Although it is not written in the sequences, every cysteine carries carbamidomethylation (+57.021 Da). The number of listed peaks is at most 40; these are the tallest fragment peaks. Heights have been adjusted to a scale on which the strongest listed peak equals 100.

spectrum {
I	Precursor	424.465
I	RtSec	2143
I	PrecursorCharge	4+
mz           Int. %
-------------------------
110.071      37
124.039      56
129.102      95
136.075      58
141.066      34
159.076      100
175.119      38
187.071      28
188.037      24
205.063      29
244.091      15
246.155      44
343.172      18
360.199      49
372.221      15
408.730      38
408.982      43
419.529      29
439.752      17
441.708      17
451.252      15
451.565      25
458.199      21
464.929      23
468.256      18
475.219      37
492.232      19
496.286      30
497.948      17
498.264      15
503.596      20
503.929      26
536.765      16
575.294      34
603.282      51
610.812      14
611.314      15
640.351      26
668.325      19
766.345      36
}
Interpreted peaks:
175.119	y1
246.155	y2
360.199	y3
475.219	y4
603.282	y6
766.345	y7
451.565	y12+++
503.596	y14+++
187.071	b2
244.091	b3
575.294	b11++
610.812	b12++
668.325	b13++
343.172	y3-NH3
458.199	y4-NH3
159.076	a2
110.071	immonium H
136.075	immonium Y
503.929	y14+++ 13C
611.314	b12++ 13C
Assignment: DAGVHKAHLYGADNAR
Estimated confidence: 0.99
PTMs: none | Bonds covered: 10 of 15 | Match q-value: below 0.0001

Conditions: The digesting enzyme was trypsin. The peptide ions were fragmented by HCD; the mass spectrometer was Orbitrap Exploris 480.